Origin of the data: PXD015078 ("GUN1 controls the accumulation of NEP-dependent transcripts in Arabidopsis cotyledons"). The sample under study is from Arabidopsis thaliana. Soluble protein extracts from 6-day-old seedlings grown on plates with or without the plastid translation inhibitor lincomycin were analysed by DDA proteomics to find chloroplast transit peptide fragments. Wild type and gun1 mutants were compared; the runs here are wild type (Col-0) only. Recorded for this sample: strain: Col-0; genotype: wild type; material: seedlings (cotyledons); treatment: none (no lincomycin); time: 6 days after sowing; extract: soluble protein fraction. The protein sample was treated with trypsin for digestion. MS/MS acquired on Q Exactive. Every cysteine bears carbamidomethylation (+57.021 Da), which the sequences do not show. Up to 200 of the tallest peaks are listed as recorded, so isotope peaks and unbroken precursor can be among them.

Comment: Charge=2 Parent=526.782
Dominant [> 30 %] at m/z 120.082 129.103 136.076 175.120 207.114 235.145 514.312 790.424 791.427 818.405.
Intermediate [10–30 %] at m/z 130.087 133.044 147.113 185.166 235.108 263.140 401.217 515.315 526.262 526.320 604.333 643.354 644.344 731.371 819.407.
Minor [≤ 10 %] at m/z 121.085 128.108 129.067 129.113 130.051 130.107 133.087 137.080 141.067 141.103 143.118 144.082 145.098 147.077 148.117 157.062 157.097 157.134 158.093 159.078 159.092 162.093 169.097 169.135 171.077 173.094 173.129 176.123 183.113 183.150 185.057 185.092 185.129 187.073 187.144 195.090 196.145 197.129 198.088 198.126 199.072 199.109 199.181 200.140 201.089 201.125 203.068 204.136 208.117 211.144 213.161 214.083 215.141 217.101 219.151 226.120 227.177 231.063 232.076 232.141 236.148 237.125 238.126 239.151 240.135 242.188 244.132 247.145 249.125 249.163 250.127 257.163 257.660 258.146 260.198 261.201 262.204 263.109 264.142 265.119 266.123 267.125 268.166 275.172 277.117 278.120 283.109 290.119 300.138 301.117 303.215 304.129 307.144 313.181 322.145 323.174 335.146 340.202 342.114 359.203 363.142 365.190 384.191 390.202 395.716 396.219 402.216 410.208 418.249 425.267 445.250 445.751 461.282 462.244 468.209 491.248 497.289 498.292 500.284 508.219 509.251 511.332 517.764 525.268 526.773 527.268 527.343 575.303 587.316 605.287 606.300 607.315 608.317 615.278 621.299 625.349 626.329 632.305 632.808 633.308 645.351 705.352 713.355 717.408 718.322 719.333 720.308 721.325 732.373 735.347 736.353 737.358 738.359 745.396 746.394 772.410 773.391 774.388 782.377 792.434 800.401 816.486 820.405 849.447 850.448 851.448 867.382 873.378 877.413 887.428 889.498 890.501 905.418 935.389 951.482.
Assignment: YVFEPNKR
Confidence: 0.98
Mods: none | Molecular formula: C49H73N13O13 | Calculated monoisotopic mass: 1051.5451 Da | Share of listed intensity explained: 45% | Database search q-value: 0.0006 | Stretches of unproven order: P5-N6
Annotation: 175.120 is y_1 | 303.215 is y_2 | 514.312 is y_4 | 257.660 is y_4²⁺ | 643.354 is y_5 | 790.424 is y_6 | 395.716 is y_6²⁺ | 889.498 is y_7 | 445.250 is y_7²⁺ | 263.140 is b_2 | 410.208 is b_3 | 158.093 is y_1-NH3 | 497.289 is y_4-NH3 | 625.349 is y_5-H2O | 626.329 is y_5-NH3 | 772.410 is y_6-H2O | 773.391 is y_6-NH3 | 235.145 is a_2 | 219.151 is VF-CO internal | 247.145 is VF internal | 249.125 is FE-CO internal | 277.117 is FE internal | 340.202 is PNK internal | 120.082 is imm F | 129.113 is imm R | 136.076 is imm Y | 121.085 is imm F 13C | 137.080 is imm Y 13C | 176.123 is y_1 13C | 236.148 is a_2 13C | 250.127 is FE-CO internal 13C | 264.142 is b_2 13C | 278.120 is FE internal 13C | 396.219 is y_6²⁺ 13C | 445.751 is y_7²⁺ 13C | 498.292 is y_4-NH3 13C | 515.315 is y_4 13C | 774.388 is y_6-NH3 13C | 791.427 is y_6 13C | 792.434 is y_6 13C2 | 890.501 is y_7 13C